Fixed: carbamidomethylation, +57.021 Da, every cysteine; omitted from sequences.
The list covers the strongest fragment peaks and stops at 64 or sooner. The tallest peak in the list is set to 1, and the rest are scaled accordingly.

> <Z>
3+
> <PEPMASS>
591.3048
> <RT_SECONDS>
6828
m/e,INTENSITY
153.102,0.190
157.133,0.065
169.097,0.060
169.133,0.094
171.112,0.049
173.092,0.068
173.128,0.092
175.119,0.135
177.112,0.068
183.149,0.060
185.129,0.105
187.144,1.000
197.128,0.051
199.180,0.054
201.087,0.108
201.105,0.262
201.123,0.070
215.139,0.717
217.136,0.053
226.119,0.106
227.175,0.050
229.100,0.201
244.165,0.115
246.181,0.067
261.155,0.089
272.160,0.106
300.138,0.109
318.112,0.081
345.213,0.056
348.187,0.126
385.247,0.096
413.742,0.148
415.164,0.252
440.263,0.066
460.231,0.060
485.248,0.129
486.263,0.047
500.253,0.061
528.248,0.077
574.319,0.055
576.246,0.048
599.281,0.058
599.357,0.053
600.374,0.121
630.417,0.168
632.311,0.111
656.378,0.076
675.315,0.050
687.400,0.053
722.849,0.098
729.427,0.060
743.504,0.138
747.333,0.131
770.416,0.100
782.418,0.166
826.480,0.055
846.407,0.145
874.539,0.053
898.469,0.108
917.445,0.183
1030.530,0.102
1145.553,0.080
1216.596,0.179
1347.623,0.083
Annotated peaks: a2 187.144 | b2 215.139 | int PM-CO 201.105 | int PMAD 415.164 | int PM 229.100 | y9 917.445 | y12 1216.596 | y8 846.407 | y7 747.333 | y5 485.248 | y4 348.187 | y6 632.311 | int PMA 300.138 | int LA 185.129 | y10 1030.530 | y14++ 722.849 | y3 261.155 | y13 1347.623 | int MAD 318.112 | y11 1145.553 | int PMADL 528.248 | int LA-CO 157.133 | int PMADLA 599.281 | int LL-CO 199.180 | b2-H2O 197.128 | int LL 227.175 | int AV 171.112
Potential peptides:
1) TLLPMADLAVDFHSGGK - 0.99
Modified residues: none | Calculated mass: 1770.8975 Da | Precursor error: -2.8 ppm | Bonds covered: 13 of 16 | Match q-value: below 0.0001 | From protein: N-acetyl-L-2,4-diaminobutyric acid deacetylase (doeB, Q5LUB5) | Taxon: Ruegeria pomeroyi
Another precursor seems to contribute: LRDTLGNQMISALLVK (3+, m/z 591.34): y2 246.181 | b4 486.263 | y6 630.417 | y7 743.504 | b7 770.416 | y8 874.539 | b8 898.469

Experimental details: The study's record names Alteromonas macleodii and Ruegeria pomeroyi DSS-3. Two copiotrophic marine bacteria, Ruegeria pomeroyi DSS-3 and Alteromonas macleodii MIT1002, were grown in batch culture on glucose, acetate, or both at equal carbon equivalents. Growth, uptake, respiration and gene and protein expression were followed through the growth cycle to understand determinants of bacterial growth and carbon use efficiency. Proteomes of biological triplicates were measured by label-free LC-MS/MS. Sample details: strain: DSS-3; material: cells; medium: acetate. The enzyme used for digestion was trypsin. Analysis was carried out on Orbitrap Fusion.